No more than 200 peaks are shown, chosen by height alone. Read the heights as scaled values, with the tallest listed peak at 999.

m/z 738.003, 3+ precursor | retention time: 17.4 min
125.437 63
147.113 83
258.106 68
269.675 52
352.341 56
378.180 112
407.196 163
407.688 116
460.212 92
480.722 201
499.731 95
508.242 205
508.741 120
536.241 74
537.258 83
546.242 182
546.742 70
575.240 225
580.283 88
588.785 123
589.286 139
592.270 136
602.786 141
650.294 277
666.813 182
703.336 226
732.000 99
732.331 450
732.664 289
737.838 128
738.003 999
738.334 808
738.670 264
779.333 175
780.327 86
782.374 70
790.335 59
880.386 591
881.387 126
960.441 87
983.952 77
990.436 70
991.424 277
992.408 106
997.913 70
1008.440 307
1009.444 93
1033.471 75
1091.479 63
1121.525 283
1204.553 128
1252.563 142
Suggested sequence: RSSEDKQEMLQTEGSQC[Carbamidomethyl]AK, 0.99
PTMs: carbamidomethylation on C17
Monoisotopic mass: 2210.9896 Da
Matched intensity: 79%
Bond coverage: 11 of 18
Protein's organism: Mus musculus
Residues whose order the peaks leave open: R1-E4, Q7-E8, G14-Q16, C17-A18
Annotation:
* 147.113 = y1 +K
* 378.180 = y3 +C[Carbamidomethyl]A
* 650.294 = y6 +GSQ
* 779.333 = y7 +E
* 880.386 = y8 +T
* 1008.440 = y9 +Q
* 1121.525 = y10 +L
* 1252.563 = y11 +M
* 460.212 = b4
* 575.240 = b5 +D
* 703.336 = b6 +K
* 960.441 = b8 +QE
* 480.722 = b8++
* 1091.479 = b9 +M
* 546.242 = b9++
* 1204.553 = b10 +L
* 602.786 = b10++
* 666.813 = b11++ +Q
* 990.436 = y9-H2O
* 991.424 = y9-NH3
* 407.196 = b7-H2O++
* 407.688 = b7-NH3++
* 732.000 = precursor-H2O+++
* 732.331 = precursor-NH3+++
* 738.003 = precursor+++
* 258.106 = int. QE
* 546.742 = b9++ M+1
* 732.664 = precursor-NH3+++ M+1
* 738.334 = precursor+++ M+1
* 738.670 = precursor+++ M+2
* 881.387 = y8 M+1
* 1009.444 = y9 M+1

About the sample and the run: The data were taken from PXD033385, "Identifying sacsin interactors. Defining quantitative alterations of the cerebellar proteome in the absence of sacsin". The study covers Homo sapiens and Mus musculus. Mouse cerebellum lysed in 8 M urea, in-solution trypsin digestion, label-free nLC-ESI-MS/MS on Orbitrap Exploris 480; sacsin immunoprecipitation eluates from differentiated SH-SY5Y cells analysed on Q Exactive HF. Experimental condition: strain: C57BL/6; material: cerebellum; genotype: wild type; extract: whole tissue lysate (8 M urea); method: Orbitrap Exploris 480. Protein cleavage by trypsin. Fragmentation technique: HCD.